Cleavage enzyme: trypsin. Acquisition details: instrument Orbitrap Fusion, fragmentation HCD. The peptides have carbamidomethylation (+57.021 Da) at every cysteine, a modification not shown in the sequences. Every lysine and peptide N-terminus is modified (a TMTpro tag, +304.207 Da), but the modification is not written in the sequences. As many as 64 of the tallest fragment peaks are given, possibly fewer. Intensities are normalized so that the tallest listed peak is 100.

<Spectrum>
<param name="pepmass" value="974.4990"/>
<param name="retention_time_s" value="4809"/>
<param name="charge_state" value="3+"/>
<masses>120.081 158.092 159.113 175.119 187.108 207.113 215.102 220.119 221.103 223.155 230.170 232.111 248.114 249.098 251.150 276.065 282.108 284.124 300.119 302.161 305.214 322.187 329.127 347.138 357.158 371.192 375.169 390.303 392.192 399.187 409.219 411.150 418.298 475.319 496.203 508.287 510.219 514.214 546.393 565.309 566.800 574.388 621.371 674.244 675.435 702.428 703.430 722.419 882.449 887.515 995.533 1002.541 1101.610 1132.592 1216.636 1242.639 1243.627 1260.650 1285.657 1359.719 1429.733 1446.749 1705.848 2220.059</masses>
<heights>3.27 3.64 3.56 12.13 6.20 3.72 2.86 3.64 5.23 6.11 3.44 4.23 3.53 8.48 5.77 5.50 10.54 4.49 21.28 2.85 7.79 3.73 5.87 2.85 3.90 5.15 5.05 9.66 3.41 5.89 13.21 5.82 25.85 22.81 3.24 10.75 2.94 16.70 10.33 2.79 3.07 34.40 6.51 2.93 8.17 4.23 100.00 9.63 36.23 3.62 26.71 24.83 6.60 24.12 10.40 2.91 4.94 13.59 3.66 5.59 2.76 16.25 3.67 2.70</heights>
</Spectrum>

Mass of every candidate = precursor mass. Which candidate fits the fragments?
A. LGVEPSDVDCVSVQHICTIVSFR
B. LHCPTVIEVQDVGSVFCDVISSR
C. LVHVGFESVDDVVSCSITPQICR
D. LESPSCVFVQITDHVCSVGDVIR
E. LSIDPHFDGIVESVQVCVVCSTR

A fits best.

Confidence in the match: 99%
Peak identities: y1 (175.119) | y2 (322.187) | y3 (409.219) | y4 (508.287) | y5 (621.371) | y6 (722.419) | y7 (882.449) | y8 (995.533) | y9 (1132.592) | y9²⁺ (566.800) | y10 (1260.650) | y11 (1359.719) | y12 (1446.749) | y14 (1705.848) | b1 (418.298) | b2 (475.319) | b3 (574.388) | b4 (703.430) | b6 (887.515) | b7 (1002.541) | b8 (1101.610) | b9 (1216.636) | y1-NH3 (158.092) | y3-NH3 (392.192) | y10-H2O (1242.639) | y10-NH3 (1243.627) | y12-NH3 (1429.733) | a1 (390.303) | a3 (546.393) | a4 (675.435) | VS-CO internal (159.113) | VS internal (187.108) | DV internal (215.102) | HI-CO internal (223.155) | HI internal (251.150) | DC internal (276.065) | PSD-H2O internal (282.108) | PSD internal (300.119) | CVS-H2O internal (329.127) | CVS internal (347.138) | ICT-H2O internal (357.158) | ICT internal (375.169) | PSDV internal (399.187) | PSDVD internal (514.214) | PSDVDC internal (674.244) | immonium F (120.081) | whole tag (305.214)